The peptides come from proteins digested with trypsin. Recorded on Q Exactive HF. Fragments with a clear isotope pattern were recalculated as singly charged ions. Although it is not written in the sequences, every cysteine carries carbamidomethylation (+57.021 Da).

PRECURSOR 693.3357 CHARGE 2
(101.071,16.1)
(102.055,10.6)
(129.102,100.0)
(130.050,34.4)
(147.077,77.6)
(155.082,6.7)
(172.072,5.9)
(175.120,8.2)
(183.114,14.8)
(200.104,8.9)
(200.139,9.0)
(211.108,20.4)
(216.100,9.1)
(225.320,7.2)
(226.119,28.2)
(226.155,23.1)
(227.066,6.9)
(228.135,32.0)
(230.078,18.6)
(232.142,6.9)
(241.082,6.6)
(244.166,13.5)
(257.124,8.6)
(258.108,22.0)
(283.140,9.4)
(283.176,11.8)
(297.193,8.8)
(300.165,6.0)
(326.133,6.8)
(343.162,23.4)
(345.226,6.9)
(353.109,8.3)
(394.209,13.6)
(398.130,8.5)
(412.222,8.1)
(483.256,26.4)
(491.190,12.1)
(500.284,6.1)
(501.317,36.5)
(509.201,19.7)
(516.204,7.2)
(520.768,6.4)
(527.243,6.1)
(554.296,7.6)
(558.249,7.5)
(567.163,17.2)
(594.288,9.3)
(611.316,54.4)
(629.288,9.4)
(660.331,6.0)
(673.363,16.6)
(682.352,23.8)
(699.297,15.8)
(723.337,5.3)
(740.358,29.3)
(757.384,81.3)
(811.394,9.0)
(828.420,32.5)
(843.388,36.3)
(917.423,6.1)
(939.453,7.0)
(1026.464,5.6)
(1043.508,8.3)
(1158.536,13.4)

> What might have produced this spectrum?
LNDSQAPKADAQQ
Confidence: almost certain, 99%
Runners-up: none

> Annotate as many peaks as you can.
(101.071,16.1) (immonium Q)
(102.055,10.6) (?)
(129.102,100.0) (?)
(130.050,34.4) (y1-NH3+)
(147.077,77.6) (y1+)
(155.082,6.7) (?)
(172.072,5.9) (?)
(175.120,8.2) (?)
(183.114,14.8) (?)
(200.104,8.9) (?)
(200.139,9.0) (a2+)
(211.108,20.4) (b2-NH3+)
(216.100,9.1) (?)
(225.320,7.2) (?)
(226.119,28.2) (?)
(226.155,23.1) (?)
(227.066,6.9) (?)
(228.135,32.0) (b2+)
(230.078,18.6) (?)
(232.142,6.9) (?)
(241.082,6.6) (?)
(244.166,13.5) (?)
(257.124,8.6) (y2-H2O+)
(258.108,22.0) (y2-NH3+)
(283.140,9.4) (?)
(283.176,11.8) (?)
(297.193,8.8) (internal-APK)
(300.165,6.0) (?)
(326.133,6.8) (b3-NH3+)
(343.162,23.4) (b3+)
(345.226,6.9) (?)
(353.109,8.3) (?)
(394.209,13.6) (?)
(398.130,8.5) (?)
(412.222,8.1) (internal-PKAD)
(483.256,26.4) (internal-PKADA)
(491.190,12.1) (?)
(500.284,6.1) (?)
(501.317,36.5) (?)
(509.201,19.7) (?)
(516.204,7.2) (?)
(520.768,6.4) (?)
(527.243,6.1) (?)
(554.296,7.6) (?)
(558.249,7.5) (b5+)
(567.163,17.2) (?)
(594.288,9.3) (?)
(611.316,54.4) (internal-PKADAQ)
(629.288,9.4) (b6+)
(660.331,6.0) (y6+)
(673.363,16.6) (?)
(682.352,23.8) (?)
(699.297,15.8) (?)
(723.337,5.3) (?)
(740.358,29.3) (y7-NH3+)
(757.384,81.3) (y7+)
(811.394,9.0) (y8-NH3+)
(828.420,32.5) (y8+)
(843.388,36.3) (?)
(917.423,6.1) (?)
(939.453,7.0) (y9-NH3+)
(1026.464,5.6) (?)
(1043.508,8.3) (y10+)
(1158.536,13.4) (y11+)

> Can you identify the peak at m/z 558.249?
Peak at m/z 558.249, assigned b5+: the first 5 residues (LNDSQ), charge 1+.

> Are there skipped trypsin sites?
The peptide has 1, after K8.

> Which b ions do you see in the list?
b2, b3, b5 and b6.

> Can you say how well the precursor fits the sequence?
Compared with the calculated m/z (693.3364), the error amounts to -1.0 ppm.